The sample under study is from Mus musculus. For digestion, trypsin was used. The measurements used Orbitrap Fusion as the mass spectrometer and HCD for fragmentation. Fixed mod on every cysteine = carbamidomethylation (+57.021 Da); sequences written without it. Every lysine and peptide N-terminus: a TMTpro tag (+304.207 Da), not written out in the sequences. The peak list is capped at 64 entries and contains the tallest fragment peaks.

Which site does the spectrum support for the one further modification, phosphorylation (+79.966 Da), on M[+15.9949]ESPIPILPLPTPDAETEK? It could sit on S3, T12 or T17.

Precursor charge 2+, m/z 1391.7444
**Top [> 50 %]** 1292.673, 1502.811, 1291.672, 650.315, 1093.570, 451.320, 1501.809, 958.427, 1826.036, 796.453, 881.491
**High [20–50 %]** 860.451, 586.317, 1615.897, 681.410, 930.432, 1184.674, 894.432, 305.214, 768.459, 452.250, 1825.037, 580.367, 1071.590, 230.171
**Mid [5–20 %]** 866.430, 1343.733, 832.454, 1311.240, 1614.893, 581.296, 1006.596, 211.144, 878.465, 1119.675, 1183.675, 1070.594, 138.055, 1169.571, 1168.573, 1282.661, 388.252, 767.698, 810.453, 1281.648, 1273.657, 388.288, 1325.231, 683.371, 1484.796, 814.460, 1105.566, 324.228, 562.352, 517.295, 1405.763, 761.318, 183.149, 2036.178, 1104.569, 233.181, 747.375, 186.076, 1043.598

With the modification on S3 there is a fit to b5 at 958.427, y9 at 1291.672 and y11 at 1501.809; with it on T12 there is not. Judged by y7 at 1093.570, y9 at 1291.672 and y11 at 1501.809, the fit is to S3 and not to T17. The peptide is M[+15.9949]ES[+79.9663]PIPILPLPTPDAETEK, with the modification on S3.

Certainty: 90%
Identified fragments:
ion	m/z
internal-PI-CO	183.149
internal-PI	211.144
tag ion	305.214
internal-IPI	324.228
y1	451.320
b1	452.250
b2-CH4SO	517.295
y2-H2O	562.352
y2	580.367
b2	581.296
b3-H3PO4	650.315
y3	681.410
b4-H3PO4	747.375
y4	810.453
b5-H3PO4	860.451
y5	881.491
b5-CH4SO	894.432
a5	930.432
b5	958.427
b7-H3PO4	1070.594
b7-H3PO4 iso1	1071.590
y7	1093.570
b7-CH4SO	1104.569
b7-CH4SO iso1	1105.566
b7	1168.573
b7 iso1	1169.571
b8-H3PO4	1183.675
y9-H2O	1273.657
b8	1281.648
b8 iso1	1282.661
y9	1291.672
y9 iso1	1292.673
y11-NH3	1484.796
y11	1501.809
y11 iso1	1502.811
y12	1614.893
y14	1825.037